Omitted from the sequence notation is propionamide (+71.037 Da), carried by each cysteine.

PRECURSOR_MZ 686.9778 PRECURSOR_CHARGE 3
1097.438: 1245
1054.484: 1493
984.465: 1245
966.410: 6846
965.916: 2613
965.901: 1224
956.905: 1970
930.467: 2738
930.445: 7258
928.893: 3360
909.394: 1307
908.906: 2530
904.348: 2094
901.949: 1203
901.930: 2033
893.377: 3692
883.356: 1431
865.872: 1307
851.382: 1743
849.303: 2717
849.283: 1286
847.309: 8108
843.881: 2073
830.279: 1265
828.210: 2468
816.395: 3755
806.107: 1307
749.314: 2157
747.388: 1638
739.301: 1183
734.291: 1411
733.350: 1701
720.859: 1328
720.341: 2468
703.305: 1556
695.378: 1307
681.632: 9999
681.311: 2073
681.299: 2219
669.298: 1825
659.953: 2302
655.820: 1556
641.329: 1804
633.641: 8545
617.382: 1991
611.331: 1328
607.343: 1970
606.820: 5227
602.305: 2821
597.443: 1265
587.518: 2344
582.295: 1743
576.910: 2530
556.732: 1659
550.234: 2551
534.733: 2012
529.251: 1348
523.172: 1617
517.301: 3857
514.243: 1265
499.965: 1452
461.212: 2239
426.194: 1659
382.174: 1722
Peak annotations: y5+ 517.301; b10-NH3++ 556.732; y12++ 606.820; y13-NH3++ 655.820; precursor-NH3+++ 681.299; y14-NH3++ 720.341; b7-NH3+ 830.279; y16++ 843.881; b7+ 847.309; y9+ 930.445; b18++ 956.905; y18++ 965.916
Ranking:
1. KDEDDEN[+0.9840]GPKPNSDLEAGK (possible)
Precursor neutral mass: 2057.912 Da

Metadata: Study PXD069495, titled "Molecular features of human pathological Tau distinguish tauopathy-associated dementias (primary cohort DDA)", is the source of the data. The sample originates from Homo sapiens. Sample details: material: cerebral cortex; clinical group: chronic traumatic encephalopathy; extract: sarkosyl-insoluble fraction. The peptides come from proteins digested with trypsin. Instrument | timsTOF Pro.